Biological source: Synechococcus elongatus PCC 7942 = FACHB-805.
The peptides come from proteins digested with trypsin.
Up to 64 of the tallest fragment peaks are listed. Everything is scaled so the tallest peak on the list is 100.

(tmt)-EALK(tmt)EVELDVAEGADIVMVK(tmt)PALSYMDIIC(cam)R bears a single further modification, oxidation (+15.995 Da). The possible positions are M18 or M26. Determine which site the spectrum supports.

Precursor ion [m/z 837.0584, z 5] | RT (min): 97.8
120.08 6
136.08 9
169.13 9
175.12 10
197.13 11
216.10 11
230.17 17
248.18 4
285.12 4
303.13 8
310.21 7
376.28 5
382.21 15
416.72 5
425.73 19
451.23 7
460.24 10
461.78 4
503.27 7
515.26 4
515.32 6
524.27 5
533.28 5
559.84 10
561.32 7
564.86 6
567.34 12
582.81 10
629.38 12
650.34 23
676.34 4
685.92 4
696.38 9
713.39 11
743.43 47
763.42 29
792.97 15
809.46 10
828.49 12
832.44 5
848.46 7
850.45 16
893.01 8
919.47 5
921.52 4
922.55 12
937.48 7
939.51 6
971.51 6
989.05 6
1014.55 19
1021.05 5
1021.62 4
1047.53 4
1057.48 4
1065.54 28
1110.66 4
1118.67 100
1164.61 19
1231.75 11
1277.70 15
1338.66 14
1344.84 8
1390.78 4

The modified site is M18, giving (tmt)-EALK(tmt)EVELDVAEGADIVM(ox)VK(tmt)PALSYMDIIC(cam)R. Evidence: y12^2 at 848.46, y8 at 1057.48 and y11 at 1338.66. Fits M18. Does not fit M26.

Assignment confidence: 0.99
Annotation: y1 = 175.12; y4 = 561.32; y5 = 676.34; y8 = 1057.48; y11 = 1338.66; y12^2 = 848.46; y14^2 = 971.51; y15^2 = 1021.05; b5^2 = 515.32; b6^2 = 564.86; b7^2 = 629.38; b8^2 = 685.92; b9^2 = 743.43; b10^2 = 792.97; b11^2 = 828.49; b12^2 = 893.01; b13^2 = 921.52; b15^2 = 1014.55; y14-CH4SO^2 = 939.51; y15-CH4SO^2 = 989.05; imm Y = 136.08; cleaved tag = 230.17
Likely co-fragmented peptide: (tmt)-SGEFLSSQVLIPVLIEHLAAR, charge 3, m/z 836.82; its peaks: b3 = 503.27; y5 = 567.34; b4 = 650.34; y6 = 696.38; b5 = 763.42; y7 = 809.46; b6 = 850.45; y8 = 922.55; b7 = 937.48; y9 = 1021.62; b8 = 1065.54; y10 = 1118.67; b9 = 1164.61; y11 = 1231.75; b10 = 1277.70; y12 = 1344.84; b11 = 1390.78